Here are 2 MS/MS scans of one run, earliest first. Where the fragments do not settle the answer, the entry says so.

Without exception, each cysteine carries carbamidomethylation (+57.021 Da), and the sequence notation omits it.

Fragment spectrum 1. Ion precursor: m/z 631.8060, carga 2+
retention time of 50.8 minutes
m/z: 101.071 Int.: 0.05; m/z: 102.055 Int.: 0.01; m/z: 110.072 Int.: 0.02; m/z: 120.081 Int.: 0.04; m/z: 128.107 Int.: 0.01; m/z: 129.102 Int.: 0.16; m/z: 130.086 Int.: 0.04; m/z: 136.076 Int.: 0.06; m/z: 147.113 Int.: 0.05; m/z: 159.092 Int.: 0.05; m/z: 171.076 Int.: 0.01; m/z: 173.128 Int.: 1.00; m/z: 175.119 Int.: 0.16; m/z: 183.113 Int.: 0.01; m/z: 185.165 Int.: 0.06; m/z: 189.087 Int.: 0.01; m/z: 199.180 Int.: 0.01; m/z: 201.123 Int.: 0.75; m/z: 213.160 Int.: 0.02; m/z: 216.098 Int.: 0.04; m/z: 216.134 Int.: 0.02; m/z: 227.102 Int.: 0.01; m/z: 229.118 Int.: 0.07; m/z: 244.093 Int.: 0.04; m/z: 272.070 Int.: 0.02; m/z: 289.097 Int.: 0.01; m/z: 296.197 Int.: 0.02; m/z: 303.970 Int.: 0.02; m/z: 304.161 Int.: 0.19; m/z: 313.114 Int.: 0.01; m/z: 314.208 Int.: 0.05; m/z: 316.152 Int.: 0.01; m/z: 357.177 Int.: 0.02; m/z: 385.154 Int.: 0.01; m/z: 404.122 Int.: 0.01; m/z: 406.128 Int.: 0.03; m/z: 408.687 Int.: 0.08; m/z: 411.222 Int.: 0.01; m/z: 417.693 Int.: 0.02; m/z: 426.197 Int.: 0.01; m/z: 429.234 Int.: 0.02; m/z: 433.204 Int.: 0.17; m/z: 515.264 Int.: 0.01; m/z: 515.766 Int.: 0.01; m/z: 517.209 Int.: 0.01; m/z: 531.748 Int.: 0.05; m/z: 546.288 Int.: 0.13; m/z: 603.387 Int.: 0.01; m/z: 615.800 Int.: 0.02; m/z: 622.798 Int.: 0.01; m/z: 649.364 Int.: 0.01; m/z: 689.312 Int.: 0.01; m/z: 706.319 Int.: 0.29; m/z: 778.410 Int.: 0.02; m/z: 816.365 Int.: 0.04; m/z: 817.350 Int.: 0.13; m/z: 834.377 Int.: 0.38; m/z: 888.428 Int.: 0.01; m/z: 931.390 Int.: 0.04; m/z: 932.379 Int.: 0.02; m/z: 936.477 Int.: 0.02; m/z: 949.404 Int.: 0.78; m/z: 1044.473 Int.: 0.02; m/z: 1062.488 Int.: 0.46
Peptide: SLLN[Deamidated]QCIEER
Assignment confidence: 99%
Could also be: none found
Modified residues: deamidation on N4; Calculated monoisotopic mass: 1261.5973 Da; Protein: Target of EGR1 protein 1 (Toe1, Q9D2E2); Measured neutral mass: 1261.597 Da
Marked peaks: 173.13 a2, 949.40 y7, 201.12 b2, 1062.49 y8, 834.38 y6, 706.32 y5, 304.16 y2, 433.20 y3, 175.12 y1, 817.35 y6-17, 546.29 y4, 408.69 y6-18(2+), 229.12 internal LN[Deamidated], 101.07 Q immonium, 531.75 y8(2+), 314.21 b3, 816.37 y6-18, 244.09 internal N[Deamidated]Q, 931.39 y7-18, 216.10 internal N[Deamidated]Q-28, 296.20 b3-18, 429.23 b4, 932.38 y7-17, 357.18 internal LN[Deamidated]Q, 417.69 y6(2+), 1044.47 y8-18, 404.12 internal N[Deamidated]QC, 183.11 b2-18, 517.21 internal LN[Deamidated]QC, 102.06 E immonium, 622.80 prec-18(2+), 289.10 internal QC, 411.22 b4-18

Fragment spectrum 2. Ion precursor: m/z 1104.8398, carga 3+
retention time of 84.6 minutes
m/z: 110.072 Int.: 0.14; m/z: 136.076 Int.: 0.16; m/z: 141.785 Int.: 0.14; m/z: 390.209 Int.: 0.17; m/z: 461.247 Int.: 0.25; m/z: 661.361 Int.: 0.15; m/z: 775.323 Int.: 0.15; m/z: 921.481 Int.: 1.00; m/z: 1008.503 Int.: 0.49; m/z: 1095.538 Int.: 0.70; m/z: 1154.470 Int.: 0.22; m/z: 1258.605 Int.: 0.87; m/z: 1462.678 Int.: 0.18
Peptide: EGEAGM[Oxidation]ALTYDPTAALQN[Deamidated]GFYSSPYSLATNR
Assignment confidence: 75%
Could also be: EGEAGM[Oxidation]ALTYDPTAALQNGFYSSPYSLATNR with an M+1 precursor (10%); none of these (15%)
The extra dalton could be deamidation or an isotope peak.
Protein: RNA-binding motif, single-stranded-interacting protein 3 (Rbms3, Q8BWL5); Measured neutral mass: 3311.498 Da
Marked peaks, taking the likeliest candidate: 921.48 y8, 1258.61 y11, 1095.54 y10, 1008.50 y9, 461.25 y4, 1154.47 b11, 1462.68 y13, 390.21 y3, 136.08 Y immonium, 775.32 b8, 661.36 y6

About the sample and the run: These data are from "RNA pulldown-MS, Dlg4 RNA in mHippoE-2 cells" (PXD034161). The sample under study is from Mus musculus. Recorded for this sample: strain: mHippoE-2; material: hippocampal cell line lysate; extract: RNA pulldown, streptavidin-agarose, biotin elution. Protease for the digest: trypsin. Run on Q Exactive HF.